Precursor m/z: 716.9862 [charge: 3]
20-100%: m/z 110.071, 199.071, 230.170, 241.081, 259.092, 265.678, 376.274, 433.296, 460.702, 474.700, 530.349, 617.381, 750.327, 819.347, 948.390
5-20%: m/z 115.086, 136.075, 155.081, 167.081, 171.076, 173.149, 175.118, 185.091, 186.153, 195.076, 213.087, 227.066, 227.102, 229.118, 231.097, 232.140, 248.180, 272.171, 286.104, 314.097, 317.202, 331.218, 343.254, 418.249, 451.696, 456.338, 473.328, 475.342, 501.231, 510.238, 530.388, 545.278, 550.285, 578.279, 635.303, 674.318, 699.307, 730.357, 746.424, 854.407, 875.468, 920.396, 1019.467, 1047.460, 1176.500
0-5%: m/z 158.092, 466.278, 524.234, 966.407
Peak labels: 155.081 [internal-PG] | 167.081 [internal-SP-H2O] | 185.091 [internal-SP] | 229.118 [internal-EV] | 230.170 [tag ion] | 231.097 [internal-EE-CO] | 241.081 [internal-EE-H2O] | 259.092 [internal-EE] | 265.678 [y3(2+)] | 317.202 [b1] | 376.274 [y1] | 418.249 [b2] | 433.296 [y2] | 530.349 [y3] | 550.285 [a3] | 578.279 [b3] | 617.381 [y4] | 635.303 [b4] | 746.424 [y5] | 750.327 [b5] | 819.347 [b6-H3PO4] | 875.468 [y6] | 948.390 [b7-H3PO4] | 1047.460 [b8-H3PO4] | 1176.500 [b9-H3PO4]
Likeliest peptide: (tmt)-STC(cam)GDS(ph)EVEEESPGK(tmt) (99%)
Mods: a TMT 6/10/11-plex tag on the N-terminus, carbamidomethylation on C3, phosphorylation on S6 and a TMT 6/10/11-plex tag on K15
Formula: C78[13C]8H140N19[15N]2O38PS
Calculated monoisotopic mass: 2147.9336 Da
Precursor mass error: +1.5 ppm
Matched intensity: 65%
Backbone bonds with an ion: 11 of 14
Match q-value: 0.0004
Protein: Bromodomain-containing protein 1 (BRD1, O95696)
Location: 803-817
Organism: Homo sapiens
Observed mass: 2147.937 Da
Stretches of unproven order: S6-E9

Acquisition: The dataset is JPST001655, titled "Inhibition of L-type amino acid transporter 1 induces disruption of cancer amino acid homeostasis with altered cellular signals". This one is from Homo sapiens. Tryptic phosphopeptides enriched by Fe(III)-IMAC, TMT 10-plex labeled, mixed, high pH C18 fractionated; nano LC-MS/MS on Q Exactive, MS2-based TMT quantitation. Experimental condition: material: biliary tract cancer cells; strain: KKU-100; time: 15 min; extract: Fe(III)-IMAC phosphopeptide enrichment. Enzymatic digestion was performed using trypsin. Instrument: Q Exactive.